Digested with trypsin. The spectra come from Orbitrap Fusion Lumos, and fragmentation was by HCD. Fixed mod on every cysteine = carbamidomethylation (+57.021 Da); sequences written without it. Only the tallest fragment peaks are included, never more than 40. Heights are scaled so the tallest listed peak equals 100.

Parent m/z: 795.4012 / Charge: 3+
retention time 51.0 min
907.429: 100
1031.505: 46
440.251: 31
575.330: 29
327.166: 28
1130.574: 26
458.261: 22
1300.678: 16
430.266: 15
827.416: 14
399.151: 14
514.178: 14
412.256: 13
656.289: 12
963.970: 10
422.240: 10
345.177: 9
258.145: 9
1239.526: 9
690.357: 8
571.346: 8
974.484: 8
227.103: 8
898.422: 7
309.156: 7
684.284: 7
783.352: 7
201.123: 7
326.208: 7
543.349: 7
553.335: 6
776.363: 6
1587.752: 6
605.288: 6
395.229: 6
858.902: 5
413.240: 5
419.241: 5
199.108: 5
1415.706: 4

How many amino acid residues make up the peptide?
It has 23 residues.

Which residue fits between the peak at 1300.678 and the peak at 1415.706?
They sit 115.028 apart, and that matches aspartate (D) (residue mass 115.027).

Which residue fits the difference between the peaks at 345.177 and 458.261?
The distance between the peaks is 113.084, which fits the residue mass of leucine or isoleucine (L/I), 113.084.

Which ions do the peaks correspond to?
199.108 is internal-PE-CO; 201.123 is internal-LS; 227.103 is internal-PE; 258.145 is b3; 327.166 is b4-H2O; 345.177 is b4; 399.151 is internal-PEGD; 419.241 is y3; 430.266 is a5; 440.251 is b5-H2O; 458.261 is b5; 514.178 is internal-PEGDD; 543.349 is a6; 553.335 is b6-H2O; 571.346 is b6; 575.330 is y5; 690.357 is y6; 827.416 is y7; 858.902 is y16++; 898.422 is y17-H2O++; 907.429 is y17++; 963.970 is y18++; 974.484 is y8; 1031.505 is y9; 1130.574 is y10; 1300.678 is y12; 1415.706 is y13; 1587.752 is y15

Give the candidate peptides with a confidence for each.
1) SGLSLIPEGDDGLVGFHDGVRPF: 99%

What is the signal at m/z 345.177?
Peak m/z 345.177 -> b4: the first 4 residues (SGLS), charge 1+.